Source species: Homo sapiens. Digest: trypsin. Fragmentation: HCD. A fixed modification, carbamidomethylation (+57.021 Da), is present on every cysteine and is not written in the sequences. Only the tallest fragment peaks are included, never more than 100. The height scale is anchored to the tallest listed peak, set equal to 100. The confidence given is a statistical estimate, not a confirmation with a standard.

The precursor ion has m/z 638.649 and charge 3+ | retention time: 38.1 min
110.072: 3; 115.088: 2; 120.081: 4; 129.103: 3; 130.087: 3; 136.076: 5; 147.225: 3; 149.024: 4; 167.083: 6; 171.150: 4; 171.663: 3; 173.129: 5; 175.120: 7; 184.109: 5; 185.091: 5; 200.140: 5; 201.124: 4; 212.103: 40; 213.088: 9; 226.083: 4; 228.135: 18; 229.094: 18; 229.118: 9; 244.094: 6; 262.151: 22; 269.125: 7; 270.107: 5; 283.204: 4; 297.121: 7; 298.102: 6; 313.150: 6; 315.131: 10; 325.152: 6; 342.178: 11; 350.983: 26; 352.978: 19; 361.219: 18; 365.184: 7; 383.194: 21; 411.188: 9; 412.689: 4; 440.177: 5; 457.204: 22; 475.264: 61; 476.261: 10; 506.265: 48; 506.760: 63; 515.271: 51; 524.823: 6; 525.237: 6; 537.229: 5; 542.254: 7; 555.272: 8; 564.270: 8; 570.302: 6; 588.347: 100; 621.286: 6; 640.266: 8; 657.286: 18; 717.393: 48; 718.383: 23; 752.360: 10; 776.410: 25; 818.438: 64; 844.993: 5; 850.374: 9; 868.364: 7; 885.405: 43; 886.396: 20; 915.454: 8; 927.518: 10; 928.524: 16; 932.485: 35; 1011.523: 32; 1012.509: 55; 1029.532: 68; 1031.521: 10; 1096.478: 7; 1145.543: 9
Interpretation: ENALNN[+0.9840]LDPNTELNVSR
Estimated confidence: uncertain
Next best: ENALN[+0.9840]NLDPNTELNVSR [outside chance]
Too few site-determining ions to place the modification firmly.
Protein match: Dystrobrevin alpha (DTNA, Q9Y4J8); Organism: Homo sapiens; Neutral mass: 1912.925 Da
Ions assigned (first sequence): 588.347: y5; 1029.532: y9; 818.438: y7; 506.760: y9-NH3++; 475.264: y4; 1012.509: y9-NH3; 515.271: y9++; 506.265: y9-H2O++; 717.393: y6; 885.405: b8; 212.103: internal-PN; 932.485: y8; 1011.523: y9-H2O; 262.151: y2; 657.286: b6; 228.135: internal-LN; 361.219: y3; 752.360: b7-H2O; 315.131: b3; 213.088: internal-DP; 411.188: b4-NH3; 229.118: internal-N[+0.9840]L; 640.266: b6-NH3; 915.454: y8-NH3; 564.270: y10-NH3++; 868.364: b8-NH3; 297.121: b3-H2O; 542.254: b5; 175.120: y1; 525.237: b5-NH3; 244.094: b2; 313.150: internal-PNT; 298.102: b3-NH3; 184.109: internal-PN-CO; 200.140: internal-LN-CO; 185.091: internal-DP-CO; 201.124: internal-N[+0.9840]L-CO; 226.083: b2-H2O